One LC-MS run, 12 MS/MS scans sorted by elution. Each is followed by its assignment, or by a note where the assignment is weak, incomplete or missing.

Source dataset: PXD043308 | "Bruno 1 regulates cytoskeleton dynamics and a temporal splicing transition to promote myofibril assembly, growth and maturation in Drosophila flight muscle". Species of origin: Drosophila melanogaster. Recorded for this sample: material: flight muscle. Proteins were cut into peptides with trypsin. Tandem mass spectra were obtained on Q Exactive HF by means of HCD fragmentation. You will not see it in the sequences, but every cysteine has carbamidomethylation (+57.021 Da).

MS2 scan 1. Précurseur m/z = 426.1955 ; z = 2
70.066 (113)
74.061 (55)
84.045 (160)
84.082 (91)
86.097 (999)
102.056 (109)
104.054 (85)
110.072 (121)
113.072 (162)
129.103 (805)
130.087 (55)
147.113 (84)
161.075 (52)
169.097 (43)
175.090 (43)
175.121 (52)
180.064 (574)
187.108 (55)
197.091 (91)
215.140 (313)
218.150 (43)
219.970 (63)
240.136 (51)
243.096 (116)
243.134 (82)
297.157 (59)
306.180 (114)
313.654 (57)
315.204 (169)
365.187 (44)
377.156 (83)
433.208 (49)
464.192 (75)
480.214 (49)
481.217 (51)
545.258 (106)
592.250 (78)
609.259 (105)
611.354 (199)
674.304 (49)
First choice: LEEDM[Oxidation]AK [confident]
Marked peaks:
70.066 (113) = n/a
74.061 (55) = n/a
84.045 (160) = Imm-E-H2O
84.082 (91) = Imm-K-NH3
86.097 (999) = Imm-L/I
102.056 (109) = Imm-E
104.054 (85) = Imm-M
110.072 (121) = n/a
113.072 (162) = n/a
129.103 (805) = y1-H2O
130.087 (55) = y1-NH3
147.113 (84) = y1
161.075 (52) = n/a
169.097 (43) = n/a
175.090 (43) = n/a
175.121 (52) = n/a
180.064 (574) = n/a
187.108 (55) = n/a
197.091 (91) = n/a
215.140 (313) = a2
218.150 (43) = y2
219.970 (63) = n/a
240.136 (51) = n/a
243.096 (116) = n/a
243.134 (82) = b2
297.157 (59) = n/a
306.180 (114) = n/a
313.654 (57) = n/a
315.204 (169) = n/a
365.187 (44) = y3
377.156 (83) = n/a
433.208 (49) = n/a
464.192 (75) = n/a
480.214 (49) = y4
481.217 (51) = n/a
545.258 (106) = y5-CH4SO
592.250 (78) = n/a
609.259 (105) = y5
611.354 (199) = n/a
674.304 (49) = y6-CH4SO

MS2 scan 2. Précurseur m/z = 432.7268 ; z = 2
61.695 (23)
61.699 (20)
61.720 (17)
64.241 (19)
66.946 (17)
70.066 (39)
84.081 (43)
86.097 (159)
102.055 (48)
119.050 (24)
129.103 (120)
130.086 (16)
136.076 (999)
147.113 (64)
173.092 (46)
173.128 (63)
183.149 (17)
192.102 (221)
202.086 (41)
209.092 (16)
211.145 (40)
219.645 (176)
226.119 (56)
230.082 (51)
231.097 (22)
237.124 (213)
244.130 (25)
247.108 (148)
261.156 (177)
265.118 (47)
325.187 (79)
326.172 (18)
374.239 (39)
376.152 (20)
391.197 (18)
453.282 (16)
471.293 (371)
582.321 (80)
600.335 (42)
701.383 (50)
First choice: YTEPLNK [confident]
Marked peaks:
61.695 (23) = n/a
61.699 (20) = n/a
61.720 (17) = n/a
64.241 (19) = n/a
66.946 (17) = n/a
70.066 (39) = Imm-P
84.081 (43) = Imm-K-NH3
86.097 (159) = Imm-L/I
102.055 (48) = Imm-E
119.050 (24) = n/a
129.103 (120) = y1-H2O
130.086 (16) = y1-NH3
136.076 (999) = Imm-Y
147.113 (64) = y1
173.092 (46) = n/a
173.128 (63) = n/a
183.149 (17) = int. PL-CO
192.102 (221) = n/a
202.086 (41) = n/a
209.092 (16) = n/a
211.145 (40) = int. PL
219.645 (176) = n/a
226.119 (56) = n/a
230.082 (51) = n/a
231.097 (22) = int. TE
237.124 (213) = a2
244.130 (25) = y2-NH3
247.108 (148) = b2-H2O
261.156 (177) = y2
265.118 (47) = b2
325.187 (79) = int. PLN
326.172 (18) = n/a
374.239 (39) = y3
376.152 (20) = b3-H2O
391.197 (18) = n/a
453.282 (16) = y4-H2O
471.293 (371) = y4
582.321 (80) = y5-H2O
600.335 (42) = y5
701.383 (50) = y6

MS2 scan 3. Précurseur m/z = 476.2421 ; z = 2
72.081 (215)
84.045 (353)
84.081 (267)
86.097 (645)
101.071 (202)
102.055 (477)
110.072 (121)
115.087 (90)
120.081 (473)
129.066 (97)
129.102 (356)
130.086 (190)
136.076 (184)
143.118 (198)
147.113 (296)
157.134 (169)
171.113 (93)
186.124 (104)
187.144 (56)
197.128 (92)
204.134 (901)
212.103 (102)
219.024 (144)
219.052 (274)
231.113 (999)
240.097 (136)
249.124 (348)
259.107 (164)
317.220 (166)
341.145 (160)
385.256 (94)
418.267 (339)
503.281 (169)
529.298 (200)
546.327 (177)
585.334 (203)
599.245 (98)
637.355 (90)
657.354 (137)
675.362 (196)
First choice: EFEQTIGK [confident]
Marked peaks:
72.081 (215) = n/a
84.045 (353) = Imm-E-H2O
84.081 (267) = Imm-K-NH3
86.097 (645) = Imm-L/I
101.071 (202) = Imm-Q
102.055 (477) = a1
110.072 (121) = n/a
115.087 (90) = n/a
120.081 (473) = Imm-F
129.066 (97) = n/a
129.102 (356) = y1-H2O
130.086 (190) = y1-NH3
136.076 (184) = n/a
143.118 (198) = int. IG-CO
147.113 (296) = y1
157.134 (169) = n/a
171.113 (93) = int. IG
186.124 (104) = y2-H2O
187.144 (56) = n/a
197.128 (92) = n/a
204.134 (901) = y2
212.103 (102) = n/a
219.024 (144) = n/a
219.052 (274) = n/a
231.113 (999) = n/a
240.097 (136) = n/a
249.124 (348) = a2
259.107 (164) = b2-H2O
317.220 (166) = y3
341.145 (160) = n/a
385.256 (94) = n/a
418.267 (339) = y4
503.281 (169) = n/a
529.298 (200) = y5-NH3
546.327 (177) = y5
585.334 (203) = n/a
599.245 (98) = n/a
637.355 (90) = n/a
657.354 (137) = y6-H2O
675.362 (196) = y6

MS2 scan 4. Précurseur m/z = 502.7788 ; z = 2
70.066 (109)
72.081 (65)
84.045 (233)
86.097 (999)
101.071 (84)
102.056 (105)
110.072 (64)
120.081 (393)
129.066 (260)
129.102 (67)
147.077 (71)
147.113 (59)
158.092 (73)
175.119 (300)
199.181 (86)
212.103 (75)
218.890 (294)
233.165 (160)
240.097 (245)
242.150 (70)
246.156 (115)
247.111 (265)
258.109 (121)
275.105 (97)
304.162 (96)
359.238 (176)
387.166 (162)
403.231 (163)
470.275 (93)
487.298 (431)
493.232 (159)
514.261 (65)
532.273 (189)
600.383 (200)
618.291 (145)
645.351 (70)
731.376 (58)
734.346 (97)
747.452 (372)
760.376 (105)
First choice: EQFIQLAR [confident]
Marked peaks:
70.066 (109) = n/a
72.081 (65) = n/a
84.045 (233) = Imm-E-H2O
86.097 (999) = Imm-L/I
101.071 (84) = Imm-Q
102.056 (105) = a1
110.072 (64) = n/a
120.081 (393) = Imm-F
129.066 (260) = n/a
129.102 (67) = n/a
147.077 (71) = n/a
147.113 (59) = n/a
158.092 (73) = y1-NH3
175.119 (300) = y1
199.181 (86) = n/a
212.103 (75) = n/a
218.890 (294) = n/a
233.165 (160) = n/a
240.097 (245) = b2-H2O
242.150 (70) = int. IQ
246.156 (115) = y2
247.111 (265) = n/a
258.109 (121) = b2
275.105 (97) = n/a
304.162 (96) = n/a
359.238 (176) = y3
387.166 (162) = b3-H2O
403.231 (163) = n/a
470.275 (93) = y4-NH3
487.298 (431) = y4
493.232 (159) = n/a
514.261 (65) = n/a
532.273 (189) = n/a
600.383 (200) = y5
618.291 (145) = n/a
645.351 (70) = n/a
731.376 (58) = n/a
734.346 (97) = n/a
747.452 (372) = y6
760.376 (105) = n/a

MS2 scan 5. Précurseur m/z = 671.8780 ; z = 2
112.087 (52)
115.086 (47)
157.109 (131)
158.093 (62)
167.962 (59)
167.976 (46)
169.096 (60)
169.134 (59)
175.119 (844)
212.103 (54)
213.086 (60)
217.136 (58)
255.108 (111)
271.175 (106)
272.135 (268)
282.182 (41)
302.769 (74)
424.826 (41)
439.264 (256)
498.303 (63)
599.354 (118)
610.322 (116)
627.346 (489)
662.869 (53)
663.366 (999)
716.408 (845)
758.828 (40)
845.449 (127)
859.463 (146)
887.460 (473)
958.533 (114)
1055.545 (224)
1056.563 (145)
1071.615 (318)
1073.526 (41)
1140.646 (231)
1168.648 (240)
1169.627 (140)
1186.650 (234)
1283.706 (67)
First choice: RDLLEPYPALR [confident]
Marked peaks:
112.087 (52) = Imm-R-NH3
115.086 (47) = n/a
157.109 (131) = y1-H2O
158.093 (62) = y1-NH3
167.962 (59) = n/a
167.976 (46) = n/a
169.096 (60) = int. PA
169.134 (59) = n/a
175.119 (844) = y1
212.103 (54) = n/a
213.086 (60) = n/a
217.136 (58) = n/a
255.108 (111) = b2-NH3
271.175 (106) = y2-NH3
272.135 (268) = b2
282.182 (41) = int. PAL
302.769 (74) = n/a
424.826 (41) = n/a
439.264 (256) = y4-NH3
498.303 (63) = b4
599.354 (118) = a5
610.322 (116) = b5-NH3
627.346 (489) = b5
662.869 (53) = parent-H2O(2+)
663.366 (999) = parent-NH3(2+)
716.408 (845) = y6
758.828 (40) = n/a
845.449 (127) = y7
859.463 (146) = a7
887.460 (473) = b7
958.533 (114) = y8
1055.545 (224) = b9
1056.563 (145) = n/a
1071.615 (318) = y9
1073.526 (41) = n/a
1140.646 (231) = n/a
1168.648 (240) = n/a
1169.627 (140) = y10-NH3
1186.650 (234) = y10
1283.706 (67) = n/a

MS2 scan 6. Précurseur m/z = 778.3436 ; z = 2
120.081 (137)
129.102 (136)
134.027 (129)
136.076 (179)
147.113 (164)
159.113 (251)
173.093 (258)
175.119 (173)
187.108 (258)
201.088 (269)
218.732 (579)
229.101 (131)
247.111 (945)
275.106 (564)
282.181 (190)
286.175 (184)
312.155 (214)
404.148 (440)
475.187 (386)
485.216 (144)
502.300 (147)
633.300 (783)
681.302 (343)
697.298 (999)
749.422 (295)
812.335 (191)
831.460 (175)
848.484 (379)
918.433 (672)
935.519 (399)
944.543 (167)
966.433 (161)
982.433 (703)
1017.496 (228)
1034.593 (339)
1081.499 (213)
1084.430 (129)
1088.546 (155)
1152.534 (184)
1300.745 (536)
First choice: ILNMEDDSNWYR [tentative]
Marked peaks:
120.081 (137) = n/a
129.102 (136) = n/a
134.027 (129) = n/a
136.076 (179) = Imm-Y
147.113 (164) = n/a
159.113 (251) = n/a
173.093 (258) = n/a
175.119 (173) = y1
187.108 (258) = n/a
201.088 (269) = n/a
218.732 (579) = n/a
229.101 (131) = n/a
247.111 (945) = n/a
275.106 (564) = n/a
282.181 (190) = n/a
286.175 (184) = n/a
312.155 (214) = n/a
404.148 (440) = n/a
475.187 (386) = n/a
485.216 (144) = n/a
502.300 (147) = n/a
633.300 (783) = n/a
681.302 (343) = n/a
697.298 (999) = n/a
749.422 (295) = n/a
812.335 (191) = n/a
831.460 (175) = n/a
848.484 (379) = n/a
918.433 (672) = n/a
935.519 (399) = n/a
944.543 (167) = n/a
966.433 (161) = n/a
982.433 (703) = n/a
1017.496 (228) = n/a
1034.593 (339) = n/a
1081.499 (213) = n/a
1084.430 (129) = y8
1088.546 (155) = n/a
1152.534 (184) = n/a
1300.745 (536) = n/a

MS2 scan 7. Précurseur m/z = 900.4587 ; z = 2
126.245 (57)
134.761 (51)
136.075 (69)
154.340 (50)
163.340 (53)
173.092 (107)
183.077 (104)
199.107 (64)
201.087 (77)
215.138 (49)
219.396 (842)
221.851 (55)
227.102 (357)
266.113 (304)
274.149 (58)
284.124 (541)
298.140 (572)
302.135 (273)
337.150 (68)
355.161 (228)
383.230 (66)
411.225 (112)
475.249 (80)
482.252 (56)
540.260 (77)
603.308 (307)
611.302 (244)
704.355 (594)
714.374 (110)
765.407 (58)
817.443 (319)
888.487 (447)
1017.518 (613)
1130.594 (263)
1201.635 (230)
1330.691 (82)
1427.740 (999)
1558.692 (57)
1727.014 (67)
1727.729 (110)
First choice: EATAPEAIEAITGAAQEK [confident]
Marked peaks:
126.245 (57) = n/a
134.761 (51) = n/a
136.075 (69) = n/a
154.340 (50) = n/a
163.340 (53) = n/a
173.092 (107) = a2
183.077 (104) = b2-H2O
199.107 (64) = int. PE-CO
201.087 (77) = b2
215.138 (49) = int. IT
219.396 (842) = n/a
221.851 (55) = n/a
227.102 (357) = int. PE
266.113 (304) = n/a
274.149 (58) = n/a
284.124 (541) = b3-H2O
298.140 (572) = int. APE
302.135 (273) = b3
337.150 (68) = n/a
355.161 (228) = b4-H2O
383.230 (66) = n/a
411.225 (112) = int. PEAI
475.249 (80) = y4
482.252 (56) = n/a
540.260 (77) = n/a
603.308 (307) = y6
611.302 (244) = int. PEAIEA
704.355 (594) = y7
714.374 (110) = y14(2+)
765.407 (58) = n/a
817.443 (319) = y8
888.487 (447) = y9
1017.518 (613) = y10
1130.594 (263) = y11
1201.635 (230) = y12
1330.691 (82) = y13
1427.740 (999) = y14
1558.692 (57) = n/a
1727.014 (67) = n/a
1727.729 (110) = n/a

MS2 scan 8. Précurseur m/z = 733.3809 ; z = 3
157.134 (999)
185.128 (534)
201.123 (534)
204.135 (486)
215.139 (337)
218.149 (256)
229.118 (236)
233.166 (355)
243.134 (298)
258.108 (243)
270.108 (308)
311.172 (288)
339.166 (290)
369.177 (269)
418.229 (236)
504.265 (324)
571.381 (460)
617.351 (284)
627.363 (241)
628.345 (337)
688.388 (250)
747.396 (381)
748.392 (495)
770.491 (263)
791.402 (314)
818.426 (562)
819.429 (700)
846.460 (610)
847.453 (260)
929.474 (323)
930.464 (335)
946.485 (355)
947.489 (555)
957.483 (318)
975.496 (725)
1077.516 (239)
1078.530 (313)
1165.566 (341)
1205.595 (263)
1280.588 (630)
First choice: VSLNALQEPDGVEGTAIEEVK [fairly confident]
Marked peaks:
157.134 (999) = n/a
185.128 (534) = n/a
201.123 (534) = n/a
204.135 (486) = n/a
215.139 (337) = n/a
218.149 (256) = n/a
229.118 (236) = n/a
233.166 (355) = n/a
243.134 (298) = n/a
258.108 (243) = n/a
270.108 (308) = n/a
311.172 (288) = n/a
339.166 (290) = n/a
369.177 (269) = n/a
418.229 (236) = n/a
504.265 (324) = y4
571.381 (460) = n/a
617.351 (284) = y5
627.363 (241) = n/a
628.345 (337) = n/a
688.388 (250) = y6
747.396 (381) = n/a
748.392 (495) = n/a
770.491 (263) = n/a
791.402 (314) = n/a
818.426 (562) = n/a
819.429 (700) = n/a
846.460 (610) = y8
847.453 (260) = n/a
929.474 (323) = n/a
930.464 (335) = n/a
946.485 (355) = n/a
947.489 (555) = n/a
957.483 (318) = y9-H2O
975.496 (725) = y9
1077.516 (239) = n/a
1078.530 (313) = n/a
1165.566 (341) = n/a
1205.595 (263) = b12-H2O
1280.588 (630) = n/a

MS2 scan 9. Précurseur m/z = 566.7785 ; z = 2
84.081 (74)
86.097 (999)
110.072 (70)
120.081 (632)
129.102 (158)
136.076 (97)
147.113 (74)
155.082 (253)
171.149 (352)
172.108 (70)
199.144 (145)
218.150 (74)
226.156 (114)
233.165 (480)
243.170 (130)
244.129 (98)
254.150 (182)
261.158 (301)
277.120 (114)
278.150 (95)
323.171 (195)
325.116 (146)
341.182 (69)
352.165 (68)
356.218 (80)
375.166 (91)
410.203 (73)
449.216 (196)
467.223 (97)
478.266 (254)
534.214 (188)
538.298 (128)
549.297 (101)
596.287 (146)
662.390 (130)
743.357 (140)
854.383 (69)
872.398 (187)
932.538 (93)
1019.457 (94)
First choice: IFEFFGMNK [confident]
Marked peaks:
84.081 (74) = Imm-K-NH3
86.097 (999) = Imm-L/I
110.072 (70) = n/a
120.081 (632) = Imm-F
129.102 (158) = y1-H2O
136.076 (97) = n/a
147.113 (74) = y1
155.082 (253) = n/a
171.149 (352) = n/a
172.108 (70) = n/a
199.144 (145) = n/a
218.150 (74) = n/a
226.156 (114) = n/a
233.165 (480) = a2
243.170 (130) = n/a
244.129 (98) = y2-NH3
254.150 (182) = n/a
261.158 (301) = b2
277.120 (114) = int. FE
278.150 (95) = n/a
323.171 (195) = n/a
325.116 (146) = n/a
341.182 (69) = n/a
352.165 (68) = int. FFG
356.218 (80) = n/a
375.166 (91) = y3-NH3
410.203 (73) = n/a
449.216 (196) = y4
467.223 (97) = n/a
478.266 (254) = n/a
534.214 (188) = n/a
538.298 (128) = n/a
549.297 (101) = n/a
596.287 (146) = y5
662.390 (130) = n/a
743.357 (140) = y6
854.383 (69) = b7-H2O
872.398 (187) = b7
932.538 (93) = n/a
1019.457 (94) = y8

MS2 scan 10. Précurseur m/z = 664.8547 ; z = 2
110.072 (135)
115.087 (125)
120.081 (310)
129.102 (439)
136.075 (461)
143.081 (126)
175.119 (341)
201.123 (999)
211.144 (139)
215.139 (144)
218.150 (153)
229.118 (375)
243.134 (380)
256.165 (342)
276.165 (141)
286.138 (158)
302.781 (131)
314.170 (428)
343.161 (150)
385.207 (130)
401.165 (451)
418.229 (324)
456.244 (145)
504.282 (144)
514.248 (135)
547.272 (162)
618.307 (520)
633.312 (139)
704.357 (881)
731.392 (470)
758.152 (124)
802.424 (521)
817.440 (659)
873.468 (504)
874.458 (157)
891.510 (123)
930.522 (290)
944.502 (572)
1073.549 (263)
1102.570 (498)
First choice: AALEAAAIAEAEAK [confident]
Marked peaks:
110.072 (135) = n/a
115.087 (125) = a2
120.081 (310) = n/a
129.102 (439) = y1-H2O
136.075 (461) = n/a
143.081 (126) = b2
175.119 (341) = n/a
201.123 (999) = y2-NH3
211.144 (139) = n/a
215.139 (144) = int. LE-CO
218.150 (153) = y2
229.118 (375) = n/a
243.134 (380) = int. LE
256.165 (342) = b3
276.165 (141) = n/a
286.138 (158) = n/a
302.781 (131) = n/a
314.170 (428) = int. ALE
343.161 (150) = int. EAAA
385.207 (130) = b4
401.165 (451) = n/a
418.229 (324) = y4
456.244 (145) = b5
504.282 (144) = n/a
514.248 (135) = n/a
547.272 (162) = y5
618.307 (520) = y6
633.312 (139) = n/a
704.357 (881) = n/a
731.392 (470) = y7
758.152 (124) = n/a
802.424 (521) = y8
817.440 (659) = n/a
873.468 (504) = y9
874.458 (157) = n/a
891.510 (123) = n/a
930.522 (290) = n/a
944.502 (572) = y10
1073.549 (263) = y11
1102.570 (498) = n/a
Probable second peptide in the scan: DLGDLLAEVETR (2+, m/z 665.85): y1 175.119, b2 229.118, y2 276.165, b3 286.138, b4 401.165, b5 514.248, y6 704.357, y7 817.440, y8 930.522, y10 1102.570

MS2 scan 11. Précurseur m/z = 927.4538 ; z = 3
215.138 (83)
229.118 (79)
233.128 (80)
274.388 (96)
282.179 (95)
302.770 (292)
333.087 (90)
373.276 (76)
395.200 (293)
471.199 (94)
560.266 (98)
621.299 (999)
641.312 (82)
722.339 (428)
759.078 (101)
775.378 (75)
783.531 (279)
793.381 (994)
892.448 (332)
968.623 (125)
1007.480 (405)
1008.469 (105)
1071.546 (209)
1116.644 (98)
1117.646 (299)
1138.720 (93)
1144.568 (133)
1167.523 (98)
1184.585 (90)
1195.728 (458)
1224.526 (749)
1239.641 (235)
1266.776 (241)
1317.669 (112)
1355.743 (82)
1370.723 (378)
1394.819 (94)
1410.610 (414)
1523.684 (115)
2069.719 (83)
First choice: SVIDYINTHTLLWGCDVATPEGYR [fairly confident]
Marked peaks:
215.138 (83) = int. TL
229.118 (79) = int. ID
233.128 (80) = n/a
274.388 (96) = n/a
282.179 (95) = b3-H2O
302.770 (292) = n/a
333.087 (90) = int. GCD
373.276 (76) = n/a
395.200 (293) = y3
471.199 (94) = n/a
560.266 (98) = b5-H2O
621.299 (999) = y5
641.312 (82) = n/a
722.339 (428) = y6
759.078 (101) = n/a
775.378 (75) = y7-H2O
783.531 (279) = n/a
793.381 (994) = y7
892.448 (332) = y8
968.623 (125) = n/a
1007.480 (405) = y9
1008.469 (105) = n/a
1071.546 (209) = n/a
1116.644 (98) = n/a
1117.646 (299) = n/a
1138.720 (93) = n/a
1144.568 (133) = b10
1167.523 (98) = y10
1184.585 (90) = b21-H2O(2+)
1195.728 (458) = n/a
1224.526 (749) = y11
1239.641 (235) = b11-H2O
1266.776 (241) = n/a
1317.669 (112) = n/a
1355.743 (82) = n/a
1370.723 (378) = b12
1394.819 (94) = n/a
1410.610 (414) = y12
1523.684 (115) = y13
2069.719 (83) = n/a

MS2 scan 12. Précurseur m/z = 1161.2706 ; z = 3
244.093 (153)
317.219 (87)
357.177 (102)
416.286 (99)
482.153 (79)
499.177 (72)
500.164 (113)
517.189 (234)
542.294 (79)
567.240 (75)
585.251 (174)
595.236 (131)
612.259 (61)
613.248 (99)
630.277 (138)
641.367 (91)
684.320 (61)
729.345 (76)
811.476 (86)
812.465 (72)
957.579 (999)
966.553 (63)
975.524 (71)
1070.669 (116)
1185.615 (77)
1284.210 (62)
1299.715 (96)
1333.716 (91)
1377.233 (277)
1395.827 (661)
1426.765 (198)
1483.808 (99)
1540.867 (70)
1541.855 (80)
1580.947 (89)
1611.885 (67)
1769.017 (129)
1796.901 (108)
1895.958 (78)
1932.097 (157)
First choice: GSENEIVSTCNLFVYSTGKPEVIPPTFVVGIK [fairly confident]
Marked peaks:
244.093 (153) = int. EN
317.219 (87) = y3
357.177 (102) = int. NEI
416.286 (99) = y4
482.153 (79) = n/a
499.177 (72) = b5-H2O
500.164 (113) = b5-NH3
517.189 (234) = b5
542.294 (79) = int. PPTFV
567.240 (75) = n/a
585.251 (174) = n/a
595.236 (131) = n/a
612.259 (61) = b6-H2O
613.248 (99) = b6-NH3
630.277 (138) = b6
641.367 (91) = y12-NH3(2+)
684.320 (61) = n/a
729.345 (76) = b7
811.476 (86) = n/a
812.465 (72) = n/a
957.579 (999) = y9
966.553 (63) = y18(2+)
975.524 (71) = n/a
1070.669 (116) = y10
1185.615 (77) = n/a
1284.210 (62) = n/a
1299.715 (96) = n/a
1333.716 (91) = y24(2+)
1377.233 (277) = y25(2+)
1395.827 (661) = y13
1426.765 (198) = y26(2+)
1483.808 (99) = n/a
1540.867 (70) = n/a
1541.855 (80) = n/a
1580.947 (89) = y15
1611.885 (67) = n/a
1769.017 (129) = y17
1796.901 (108) = n/a
1895.958 (78) = n/a
1932.097 (157) = y18